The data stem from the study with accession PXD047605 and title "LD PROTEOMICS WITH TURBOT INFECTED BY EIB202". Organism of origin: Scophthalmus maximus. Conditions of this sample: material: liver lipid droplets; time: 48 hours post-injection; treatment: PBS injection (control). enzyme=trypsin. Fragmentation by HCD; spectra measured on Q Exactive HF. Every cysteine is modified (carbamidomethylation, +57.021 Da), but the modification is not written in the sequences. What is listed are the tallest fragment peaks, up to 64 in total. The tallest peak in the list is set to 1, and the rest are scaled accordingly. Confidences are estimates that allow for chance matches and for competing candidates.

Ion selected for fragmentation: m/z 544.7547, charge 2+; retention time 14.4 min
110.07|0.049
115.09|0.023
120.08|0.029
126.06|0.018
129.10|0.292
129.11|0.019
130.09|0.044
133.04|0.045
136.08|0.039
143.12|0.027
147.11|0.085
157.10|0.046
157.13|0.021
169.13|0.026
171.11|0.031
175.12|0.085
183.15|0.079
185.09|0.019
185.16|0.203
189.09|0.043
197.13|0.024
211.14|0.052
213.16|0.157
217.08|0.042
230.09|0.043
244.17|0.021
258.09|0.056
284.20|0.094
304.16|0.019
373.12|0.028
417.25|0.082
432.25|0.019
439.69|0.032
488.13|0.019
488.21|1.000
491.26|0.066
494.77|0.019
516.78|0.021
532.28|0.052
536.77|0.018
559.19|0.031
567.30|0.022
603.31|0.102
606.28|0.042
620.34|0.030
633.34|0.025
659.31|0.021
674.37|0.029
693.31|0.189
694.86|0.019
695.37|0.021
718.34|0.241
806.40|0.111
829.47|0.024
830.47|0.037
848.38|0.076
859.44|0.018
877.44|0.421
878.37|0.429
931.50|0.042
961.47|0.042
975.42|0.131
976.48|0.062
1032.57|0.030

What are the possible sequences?
LPCDADIER
Probability: 99%

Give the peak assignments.
y8(2+) 488.21 | y7 878.37 | y6 718.34 | y8 975.42 | y5 603.31 | y1 175.12 | y3 417.25 | a2 183.15 | int. PC 258.09 | b2 211.14 | y4 532.28 | imm C(cam) 133.04 | int. PC-CO 230.09 | y7(2+) 439.69 | imm R 129.11 | y2 304.16